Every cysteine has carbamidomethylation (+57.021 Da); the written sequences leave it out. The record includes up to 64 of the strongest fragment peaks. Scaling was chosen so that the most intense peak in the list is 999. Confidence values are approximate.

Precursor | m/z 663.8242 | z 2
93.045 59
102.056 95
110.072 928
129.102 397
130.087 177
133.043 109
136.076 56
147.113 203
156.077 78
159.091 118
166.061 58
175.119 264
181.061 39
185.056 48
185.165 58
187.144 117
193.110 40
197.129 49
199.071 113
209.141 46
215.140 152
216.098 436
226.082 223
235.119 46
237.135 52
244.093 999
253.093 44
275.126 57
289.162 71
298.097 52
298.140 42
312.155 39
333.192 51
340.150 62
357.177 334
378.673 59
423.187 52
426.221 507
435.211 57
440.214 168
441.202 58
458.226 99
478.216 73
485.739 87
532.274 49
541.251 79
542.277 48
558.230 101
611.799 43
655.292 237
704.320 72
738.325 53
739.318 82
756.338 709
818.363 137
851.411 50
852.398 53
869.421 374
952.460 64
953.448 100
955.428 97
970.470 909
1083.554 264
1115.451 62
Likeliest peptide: NEITITNDHNR
Est. probability: 99%
Modified residues: none
Molecular formula: C53H87N19O21
Theoretical neutral mass: 1325.6324 Da
Error: +1.1 ppm
Matched intensity: 75%
Backbone bonds with an ion: 9 of 10
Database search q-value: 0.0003
Residues the ladder does not order: N1-E2
Ions assigned:
244.093 → b2
110.072 → H immonium
970.470 → y8
756.338 → y6
426.221 → y3
216.098 → a2
869.421 → y7
357.177 → b3
175.119 → y1
1083.554 → y9
655.292 → y5
226.082 → b2-H2O
440.214 → b4-H2O
215.140 → internal-IT
187.144 → internal-IT-CO
953.448 → y8-NH3
458.226 → b4
102.056 → E immonium
485.739 → y8 2+
739.318 → y6-NH3
541.251 → y4
289.162 → y2
952.460 → y8-H2O
340.150 → b3-NH3
378.673 → y6 2+
441.202 → b4-NH3
435.211 → y7 2+
852.398 → y7-NH3
738.325 → y6-H2O
851.411 → y7-H2O
197.129 → internal-IT-H2O
542.277 → y9 2+
253.093 → internal-DH
Further peaks fit a co-eluting peptide: VLCHNGDEIDR, charge 2, m/z 664.30; its peaks: y4 532.274, y6 704.320, y7 818.363, y8 955.428, y9 1115.451

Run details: In terms of species, the sample is from Trichuris suis. The proteins were cleaved with trypsin. Measured on Q Exactive.